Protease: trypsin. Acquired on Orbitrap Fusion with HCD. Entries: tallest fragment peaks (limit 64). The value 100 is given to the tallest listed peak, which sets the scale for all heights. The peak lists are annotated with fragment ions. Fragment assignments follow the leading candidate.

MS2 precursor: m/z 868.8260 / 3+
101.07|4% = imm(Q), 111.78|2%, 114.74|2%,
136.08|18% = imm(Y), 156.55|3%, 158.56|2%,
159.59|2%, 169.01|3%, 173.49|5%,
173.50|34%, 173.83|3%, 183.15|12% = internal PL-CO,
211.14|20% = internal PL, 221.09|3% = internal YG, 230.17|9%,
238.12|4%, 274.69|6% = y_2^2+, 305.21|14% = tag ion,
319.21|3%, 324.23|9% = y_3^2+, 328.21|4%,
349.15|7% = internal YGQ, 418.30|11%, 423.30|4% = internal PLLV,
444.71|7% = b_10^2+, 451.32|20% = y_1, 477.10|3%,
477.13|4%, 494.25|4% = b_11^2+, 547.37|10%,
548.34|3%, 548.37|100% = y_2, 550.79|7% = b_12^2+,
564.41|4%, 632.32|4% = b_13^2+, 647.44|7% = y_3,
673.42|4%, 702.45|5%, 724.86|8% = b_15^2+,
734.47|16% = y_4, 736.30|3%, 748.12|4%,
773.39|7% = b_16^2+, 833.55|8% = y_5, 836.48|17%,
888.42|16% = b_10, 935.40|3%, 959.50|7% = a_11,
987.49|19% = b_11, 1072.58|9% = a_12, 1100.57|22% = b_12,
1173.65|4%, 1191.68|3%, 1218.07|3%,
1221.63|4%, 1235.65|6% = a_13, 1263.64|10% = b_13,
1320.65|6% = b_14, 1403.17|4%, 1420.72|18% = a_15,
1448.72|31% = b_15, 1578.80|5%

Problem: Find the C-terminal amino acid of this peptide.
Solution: Lysine (K).

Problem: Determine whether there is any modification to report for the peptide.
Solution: Yes, the peptide carries a TMTpro tag on K23.

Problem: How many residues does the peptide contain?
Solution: 23 residues.

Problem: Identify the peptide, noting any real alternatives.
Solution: SRPSSASSGAVLYGQPLLVSVPK(tmtpro)
Posterior probability: 99%
Competing matches: none

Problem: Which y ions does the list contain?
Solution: y1, y2, y3, y4 and y5.